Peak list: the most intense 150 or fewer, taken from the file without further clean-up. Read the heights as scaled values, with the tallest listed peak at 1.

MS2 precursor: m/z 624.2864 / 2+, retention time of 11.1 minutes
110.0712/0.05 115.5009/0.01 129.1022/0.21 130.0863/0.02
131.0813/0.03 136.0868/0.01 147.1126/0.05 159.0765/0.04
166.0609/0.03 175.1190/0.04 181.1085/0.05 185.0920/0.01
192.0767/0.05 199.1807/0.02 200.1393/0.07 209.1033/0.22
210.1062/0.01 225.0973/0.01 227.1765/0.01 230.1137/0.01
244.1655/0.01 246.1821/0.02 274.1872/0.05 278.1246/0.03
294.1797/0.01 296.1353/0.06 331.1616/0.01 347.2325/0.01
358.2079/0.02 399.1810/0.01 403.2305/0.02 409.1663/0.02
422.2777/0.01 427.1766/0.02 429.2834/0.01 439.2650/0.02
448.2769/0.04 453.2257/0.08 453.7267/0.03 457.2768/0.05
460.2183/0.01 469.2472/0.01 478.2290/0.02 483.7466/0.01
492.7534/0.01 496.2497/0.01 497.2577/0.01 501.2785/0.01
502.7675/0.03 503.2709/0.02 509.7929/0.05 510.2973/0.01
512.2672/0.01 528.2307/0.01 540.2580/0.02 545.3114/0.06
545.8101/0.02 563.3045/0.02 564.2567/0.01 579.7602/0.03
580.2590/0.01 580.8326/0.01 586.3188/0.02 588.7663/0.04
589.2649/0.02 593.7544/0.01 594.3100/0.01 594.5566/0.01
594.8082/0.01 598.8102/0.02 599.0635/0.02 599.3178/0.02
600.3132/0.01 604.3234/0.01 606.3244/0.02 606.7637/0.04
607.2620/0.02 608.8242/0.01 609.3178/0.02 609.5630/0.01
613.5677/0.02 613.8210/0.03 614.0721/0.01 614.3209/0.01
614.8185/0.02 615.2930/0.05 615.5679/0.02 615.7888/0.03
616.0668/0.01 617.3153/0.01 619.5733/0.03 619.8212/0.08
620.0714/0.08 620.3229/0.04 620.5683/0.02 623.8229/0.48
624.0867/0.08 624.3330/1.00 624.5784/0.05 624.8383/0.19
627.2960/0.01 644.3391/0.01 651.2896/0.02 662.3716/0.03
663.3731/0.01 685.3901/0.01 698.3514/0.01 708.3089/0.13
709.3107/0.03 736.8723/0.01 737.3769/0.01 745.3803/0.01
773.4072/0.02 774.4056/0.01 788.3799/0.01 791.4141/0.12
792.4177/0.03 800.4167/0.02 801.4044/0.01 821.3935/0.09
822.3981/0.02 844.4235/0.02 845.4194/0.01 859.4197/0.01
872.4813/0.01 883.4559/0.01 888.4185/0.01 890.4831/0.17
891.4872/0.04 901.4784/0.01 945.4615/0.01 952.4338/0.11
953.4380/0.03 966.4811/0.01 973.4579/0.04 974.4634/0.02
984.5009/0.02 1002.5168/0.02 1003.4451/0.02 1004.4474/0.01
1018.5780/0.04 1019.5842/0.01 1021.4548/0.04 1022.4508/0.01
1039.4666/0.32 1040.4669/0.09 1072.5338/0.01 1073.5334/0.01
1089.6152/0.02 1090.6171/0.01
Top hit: AHSMLGSNCTAR, probability 0.99
PTMs: none
Molecular formula: C48H82N18O17S2
Mass error: +2.9 ppm
Bond coverage: 8 of 11
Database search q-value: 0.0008
From protein: HlyD family efflux transporter periplasmic adaptor subunit (Amuc_0359, B2UMZ2)
Position in protein: 302-313
Precursor neutral mass: 1246.558 Da
Residues the ladder does not order: N8-A11
Peak assignments:
imm H: 110.0712
y(1): 175.1190
a(2): 181.1085
b(2): 209.1033
b(2)+i: 210.1062
b(3)-18: 278.1246
b(3): 296.1353
a(4): 399.1810
b(4)-18: 409.1663
b(4): 427.1766
a(5): 512.2672
b(5): 540.2580
y(5): 564.2567
y(11)-18^2: 579.7602
y(11)-18^2+i: 580.2590
y(11)^2: 588.7663
y(11)^2+i: 589.2649
y(6): 651.2896
y(7): 708.3089
y(7)+i: 709.3107
y(8): 821.3935
y(8)+i: 822.3981
y(9): 952.4338
y(9)+i: 953.4380
y(10)-18: 1021.4548
y(10)-18+i: 1022.4508
y(10): 1039.4666
y(10)+i: 1040.4669
Further peaks fit a co-eluting peptide: SAAKVEVDTTVK/2 at m/z 624.35, with y(1) 147.1126, b(2) 159.0765, b(3) 230.1137, y(2) 246.1821, b(4) 358.2079, y(4) 448.2769, b(5) 457.2768, y(5) 563.3045, b(6) 586.3188, y(6) 662.3716, b(7) 685.3901, y(7) 791.4141, b(8) 800.4167, y(8) 890.4831, b(10) 1002.5168, y(9) 1018.5780, y(10) 1089.6152

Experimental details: The sample is from Akkermansia muciniphila ATCC BAA-835. Sample details: strain: MucT (ATCC BAA-835); material: cells; medium: basal medium; treatment: vehicle control; time: 12 h. For digestion, trypsin was used. Acquired on Orbitrap Exploris 480 with HCD.